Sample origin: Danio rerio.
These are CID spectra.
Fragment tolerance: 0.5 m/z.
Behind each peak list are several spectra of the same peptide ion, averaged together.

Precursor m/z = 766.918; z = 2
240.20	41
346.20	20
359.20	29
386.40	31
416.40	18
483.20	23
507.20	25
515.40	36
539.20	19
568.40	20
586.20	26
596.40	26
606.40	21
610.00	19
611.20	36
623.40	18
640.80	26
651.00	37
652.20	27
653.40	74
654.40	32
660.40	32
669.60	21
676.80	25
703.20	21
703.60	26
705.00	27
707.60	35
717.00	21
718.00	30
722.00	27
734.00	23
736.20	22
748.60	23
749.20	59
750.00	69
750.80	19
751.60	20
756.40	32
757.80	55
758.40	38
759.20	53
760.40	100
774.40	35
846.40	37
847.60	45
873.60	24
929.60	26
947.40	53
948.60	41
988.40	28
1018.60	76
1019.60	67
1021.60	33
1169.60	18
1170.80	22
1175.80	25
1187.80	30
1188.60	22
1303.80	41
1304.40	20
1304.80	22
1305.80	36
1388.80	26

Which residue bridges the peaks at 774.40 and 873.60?
The spacing of 99.20 matches valine (V), whose residue mass is 99.07.

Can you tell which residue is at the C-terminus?
K (lysine).

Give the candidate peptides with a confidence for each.
TKEGVATSVNTVAQK - confident, 99%

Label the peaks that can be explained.
1018.60 -> y10, 757.80 -> precursor-H2O++, 947.40 -> y9, 759.20 -> y7, 948.60 -> y9 iso1, 1303.80 -> y13, 846.40 -> y8, 515.40 -> b5, 774.40 -> b8, 756.40 -> b8-H2O, 660.40 -> y6, 1187.80 -> b12, 359.20 -> b3, 929.60 -> y9-H2O, 586.20 -> b6, 873.60 -> b9, 346.20 -> y3, 568.40 -> b6-H2O, 416.40 -> b4, 1169.60 -> b12-H2O

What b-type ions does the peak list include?
b3, b4, b5, b6, b8, b9 and b12.

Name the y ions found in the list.
y3, y6, y7, y8, y9, y10 and y13.